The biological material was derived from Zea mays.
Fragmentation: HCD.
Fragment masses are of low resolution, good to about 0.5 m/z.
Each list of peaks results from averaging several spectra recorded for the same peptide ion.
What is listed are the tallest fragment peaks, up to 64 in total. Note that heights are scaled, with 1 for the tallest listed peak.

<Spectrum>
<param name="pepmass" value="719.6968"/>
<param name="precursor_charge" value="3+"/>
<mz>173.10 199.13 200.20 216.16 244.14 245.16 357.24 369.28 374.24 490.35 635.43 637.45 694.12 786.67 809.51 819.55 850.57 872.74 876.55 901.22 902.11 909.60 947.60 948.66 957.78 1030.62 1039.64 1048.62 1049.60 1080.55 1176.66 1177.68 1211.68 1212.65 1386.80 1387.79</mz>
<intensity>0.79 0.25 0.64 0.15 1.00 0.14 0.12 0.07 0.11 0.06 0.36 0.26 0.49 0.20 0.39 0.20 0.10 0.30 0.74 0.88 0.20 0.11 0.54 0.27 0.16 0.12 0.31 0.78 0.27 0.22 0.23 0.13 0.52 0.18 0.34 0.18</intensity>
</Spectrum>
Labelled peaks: y(6) (637.45), y(8) +TA (809.51), y(10) +MV (1039.64), y(11) +H (1176.66), y(13) +PI (1386.80), y(13)^2+ (694.12), y(15)^2+ +NA (786.67), y(17)^2+ +TA (872.74), y(18)^2+ +G (901.22), y(19)^2+ +L (957.78), b(2) +DG (173.10), b(3) +A (244.14), b(4) +L (357.24), b(10)-18 (850.57), a(3) (216.16), y(11) iso1 (1177.68), y(13) iso1 (1387.79)
Possible identities:
1. DGALGTANAPIHMVTAGTGQFK: probable
Theoretical neutral mass: 2156.0684 Da | Explained intensity: 51% | Backbone bonds with an ion: 10 of 21 | Stretches of unproven order: D1-G2, T6-A7, N8-A9, P10-I11, M13-V14, T15-A16, G17-K22